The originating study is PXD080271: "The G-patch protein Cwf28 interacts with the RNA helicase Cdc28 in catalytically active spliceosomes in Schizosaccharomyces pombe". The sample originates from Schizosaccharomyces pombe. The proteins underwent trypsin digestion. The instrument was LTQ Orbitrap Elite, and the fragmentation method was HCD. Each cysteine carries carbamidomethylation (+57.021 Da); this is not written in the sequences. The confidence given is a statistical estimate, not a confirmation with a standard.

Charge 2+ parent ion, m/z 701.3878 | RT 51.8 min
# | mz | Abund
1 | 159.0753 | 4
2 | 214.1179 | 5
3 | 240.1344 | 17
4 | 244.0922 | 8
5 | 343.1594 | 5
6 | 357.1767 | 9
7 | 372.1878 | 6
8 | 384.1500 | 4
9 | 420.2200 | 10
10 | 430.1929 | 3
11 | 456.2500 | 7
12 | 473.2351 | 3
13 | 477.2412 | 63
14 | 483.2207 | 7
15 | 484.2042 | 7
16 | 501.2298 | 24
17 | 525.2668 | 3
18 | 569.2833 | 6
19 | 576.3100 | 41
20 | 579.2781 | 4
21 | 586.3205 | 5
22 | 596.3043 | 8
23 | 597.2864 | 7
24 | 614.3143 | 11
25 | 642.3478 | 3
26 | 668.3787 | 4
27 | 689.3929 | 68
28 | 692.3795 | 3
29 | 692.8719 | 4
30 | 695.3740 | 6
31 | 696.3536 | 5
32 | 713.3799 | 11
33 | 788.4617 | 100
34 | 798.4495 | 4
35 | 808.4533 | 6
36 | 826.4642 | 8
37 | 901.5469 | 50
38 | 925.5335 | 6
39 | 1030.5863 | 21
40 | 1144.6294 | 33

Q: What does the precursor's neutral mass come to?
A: The m/z less the proton mass (1.00728), all multiplied by 2, is 1400.761 Da.

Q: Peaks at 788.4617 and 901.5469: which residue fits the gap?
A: The spacing comes out at 113.0852. That corresponds to leucine or isoleucine (L/I), residue mass 113.0841.

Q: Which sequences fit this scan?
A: ASVNEIVLVGGSTR
Confidence: firm, 99%

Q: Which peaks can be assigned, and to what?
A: 420.2200: y4; 477.2412: y5; 576.3100: y6; 689.3929: y7; 788.4617: y8; 901.5469: y9; 1030.5863: y10; 1144.6294: y11; 159.0753: b2; 372.1878: b4; 501.2298: b5; 614.3143: b6; 713.3799: b7; 826.4642: b8; 925.5335: b9; 240.1344: b3-H2O; 483.2207: b5-H2O; 484.2042: b5-NH3; 596.3043: b6-H2O; 597.2864: b6-NH3; 695.3740: b7-H2O; 696.3536: b7-NH3; 808.4533: b8-H2O; 473.2351: a5; 586.3205: a6; 692.3795: p-H2O^2; 692.8719: p-NH3^2; 214.1179: internal-VN; 244.0922: internal-NE; 343.1594: internal-VNE; 357.1767: internal-NEI; 430.1929: internal-SVNE